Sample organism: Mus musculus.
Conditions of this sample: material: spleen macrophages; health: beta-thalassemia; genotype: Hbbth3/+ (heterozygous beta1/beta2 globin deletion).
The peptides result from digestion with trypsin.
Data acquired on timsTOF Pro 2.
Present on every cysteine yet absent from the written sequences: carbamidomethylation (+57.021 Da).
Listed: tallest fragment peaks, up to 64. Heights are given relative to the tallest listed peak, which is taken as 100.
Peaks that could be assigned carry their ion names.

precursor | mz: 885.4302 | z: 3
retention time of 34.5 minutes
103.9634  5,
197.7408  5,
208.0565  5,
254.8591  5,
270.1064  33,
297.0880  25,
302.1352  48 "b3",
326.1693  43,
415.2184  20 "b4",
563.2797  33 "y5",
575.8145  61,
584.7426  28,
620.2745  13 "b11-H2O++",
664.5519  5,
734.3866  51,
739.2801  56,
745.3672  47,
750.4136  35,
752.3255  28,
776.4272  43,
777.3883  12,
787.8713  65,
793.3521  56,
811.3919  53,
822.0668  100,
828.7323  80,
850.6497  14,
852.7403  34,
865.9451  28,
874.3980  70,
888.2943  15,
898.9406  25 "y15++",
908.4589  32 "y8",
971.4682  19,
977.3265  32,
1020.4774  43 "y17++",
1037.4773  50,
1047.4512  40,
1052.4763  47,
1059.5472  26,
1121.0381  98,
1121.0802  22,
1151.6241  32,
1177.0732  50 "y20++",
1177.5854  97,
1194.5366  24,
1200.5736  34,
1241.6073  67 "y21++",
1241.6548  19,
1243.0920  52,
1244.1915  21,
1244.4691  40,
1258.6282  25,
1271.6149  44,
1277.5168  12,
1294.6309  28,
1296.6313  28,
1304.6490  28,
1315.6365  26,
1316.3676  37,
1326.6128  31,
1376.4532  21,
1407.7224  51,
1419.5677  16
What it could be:
1) TAELSLDQFHDKTPYTIMFGPDK (confidence 90%)
Modified residues: none; Theoretical neutral mass: 2653.2734 Da; Precursor mass error: -1.7 ppm; Intensity explained: 14%; Cleavages seen: 7 of 22; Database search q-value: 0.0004; Species: Mus musculus; Measured neutral mass: 2653.269 Da